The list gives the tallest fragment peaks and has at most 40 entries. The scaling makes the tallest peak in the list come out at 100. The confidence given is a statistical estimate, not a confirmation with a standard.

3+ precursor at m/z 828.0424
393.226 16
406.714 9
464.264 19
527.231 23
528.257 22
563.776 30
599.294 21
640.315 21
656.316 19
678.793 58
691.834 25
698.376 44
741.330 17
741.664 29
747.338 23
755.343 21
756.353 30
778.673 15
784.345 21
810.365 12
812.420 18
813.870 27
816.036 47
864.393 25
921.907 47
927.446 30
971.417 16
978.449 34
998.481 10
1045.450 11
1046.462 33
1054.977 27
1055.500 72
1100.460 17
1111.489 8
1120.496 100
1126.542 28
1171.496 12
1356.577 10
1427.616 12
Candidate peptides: {"LEM[+15.9949]HIDTDEANAAGADNPHAFAR": "highly likely", "LEMH[+15.9949]IDTDEANAAGADNPHAFAR": "less likely"}
Modified residues: oxidation on M3
Formula: C103H156N32O38S
Calculated monoisotopic mass: 2481.0979 Da
Error: +3.0 ppm
Share of listed intensity explained: 81%
Backbone bonds with an ion: 17 of 22
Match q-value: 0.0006
Neutral mass: 2481.105 Da
Interpreted peaks under the best match: 393.226 is y3, 406.714 is y7^2, 464.264 is y4, 527.231 is b4, 528.257 is y10^2, 563.776 is y11^2, 599.294 is y12^2, 640.315 is b5, 656.316 is y13^2, 678.793 is b12^2, 691.834 is y14^2, 698.376 is y6, 747.338 is y21^3, 755.343 is b6, 756.353 is y15^2, 812.420 is y7, 813.870 is y16^2, 864.393 is y17^2, 921.907 is y18^2, 927.446 is y8, 971.417 is b8, 978.449 is y19^2, 998.481 is y9, 1045.450 is b20^2, 1055.500 is y10, 1100.460 is b9, 1111.489 is y21-H2O^2, 1120.496 is y21^2, 1126.542 is y11, 1171.496 is b10, 1356.577 is b12, 1427.616 is b13

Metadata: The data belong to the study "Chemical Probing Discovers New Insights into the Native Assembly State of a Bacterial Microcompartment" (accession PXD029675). Material from Salmonella enterica subsp. enterica serovar Typhimurium str. LT2 was analysed. For digestion, trypsin was used. The peptide ions were fragmented by CID; the mass spectrometer was Orbitrap Fusion Lumos.